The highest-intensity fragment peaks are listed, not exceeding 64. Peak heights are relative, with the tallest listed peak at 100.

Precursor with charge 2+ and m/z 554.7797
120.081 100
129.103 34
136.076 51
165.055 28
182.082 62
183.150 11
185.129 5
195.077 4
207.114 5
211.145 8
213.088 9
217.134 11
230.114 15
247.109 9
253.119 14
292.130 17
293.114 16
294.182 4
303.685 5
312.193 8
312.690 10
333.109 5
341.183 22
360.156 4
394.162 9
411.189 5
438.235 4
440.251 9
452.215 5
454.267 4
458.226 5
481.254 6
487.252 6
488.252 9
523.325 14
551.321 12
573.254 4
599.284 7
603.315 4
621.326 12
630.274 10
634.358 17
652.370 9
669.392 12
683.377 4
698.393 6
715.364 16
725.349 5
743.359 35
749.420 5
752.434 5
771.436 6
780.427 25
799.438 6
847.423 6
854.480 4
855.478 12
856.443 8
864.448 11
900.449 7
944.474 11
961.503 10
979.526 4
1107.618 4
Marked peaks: [(182.08, "y1"), (253.12, "y2"), (458.23, "b4"), (573.25, "b5"), (630.27, "b6"), (743.36, "b7"), (856.44, "b8"), (725.35, "b7-H2O"), (715.36, "a7"), (136.08, "immonium Y")]
ID: KEAEDGIIAY
Confidence: 0.99
Other candidates: nothing close
Modified residues: none | Molecular formula: C49H77N11O18 | Theoretical neutral mass: 1107.5448 Da | Share of listed intensity explained: 26% | Protein: Cold shock domain-containing protein E1 (CSDE1, O75534) | Species: Homo sapiens | Precursor neutral mass: 1107.545 Da | Stretches of unproven order: K1-E4

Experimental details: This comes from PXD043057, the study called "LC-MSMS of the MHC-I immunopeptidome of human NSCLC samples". Sample origin: Homo sapiens. The sample: material: lung tumor tissue; clinical group: non-small cell lung carcinoma; extract: MHC class I immunoprecipitation (W6/32), eluted peptides. No enzymatic digestion preceded the measurement of these peptides. Instrument | orbitrap.